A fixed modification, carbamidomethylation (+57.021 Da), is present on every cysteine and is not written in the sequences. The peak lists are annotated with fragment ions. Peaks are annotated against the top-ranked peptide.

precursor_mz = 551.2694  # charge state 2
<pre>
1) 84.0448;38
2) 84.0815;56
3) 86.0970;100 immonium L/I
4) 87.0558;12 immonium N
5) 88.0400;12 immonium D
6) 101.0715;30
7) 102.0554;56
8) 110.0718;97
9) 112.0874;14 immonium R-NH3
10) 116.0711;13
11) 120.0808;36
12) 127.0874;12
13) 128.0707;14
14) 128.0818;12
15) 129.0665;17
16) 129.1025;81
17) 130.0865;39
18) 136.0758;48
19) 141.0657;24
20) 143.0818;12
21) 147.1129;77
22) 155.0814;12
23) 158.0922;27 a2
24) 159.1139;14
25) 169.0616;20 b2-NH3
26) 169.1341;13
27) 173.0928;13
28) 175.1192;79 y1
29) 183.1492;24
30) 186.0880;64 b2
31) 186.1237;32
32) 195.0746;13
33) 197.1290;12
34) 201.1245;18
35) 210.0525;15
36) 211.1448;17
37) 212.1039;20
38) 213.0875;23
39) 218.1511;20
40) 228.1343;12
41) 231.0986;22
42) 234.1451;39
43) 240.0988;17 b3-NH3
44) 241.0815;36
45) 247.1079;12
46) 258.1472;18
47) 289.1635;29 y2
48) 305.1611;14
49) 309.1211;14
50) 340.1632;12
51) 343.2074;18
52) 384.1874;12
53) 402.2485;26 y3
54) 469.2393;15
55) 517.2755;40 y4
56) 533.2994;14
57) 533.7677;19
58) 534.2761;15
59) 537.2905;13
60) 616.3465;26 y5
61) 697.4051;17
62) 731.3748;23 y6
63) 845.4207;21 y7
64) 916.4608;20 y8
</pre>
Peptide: ANANDVDLNR (confident, 99%)
Modifications: none
Monoisotopic mass: 1100.5210 Da
Mass error: +2.9 ppm
Matched intensity: 30%
Backbone bonds with an ion: 8 of 9
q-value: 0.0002
Protein: Peptidase M14 carboxypeptidase A domain-containing protein (cpd-1, P91359)
Protein's organism: Caenorhabditis elegans
Neutral mass: 1100.524 Da
Order taken from the database: A1-N2

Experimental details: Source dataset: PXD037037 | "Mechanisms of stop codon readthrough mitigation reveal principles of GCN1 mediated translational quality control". Organisms in this study: Caenorhabditis elegans and Homo sapiens. The protease used was trypsin. Precursors were fragmented using HCD; instrument: Q Exactive HF.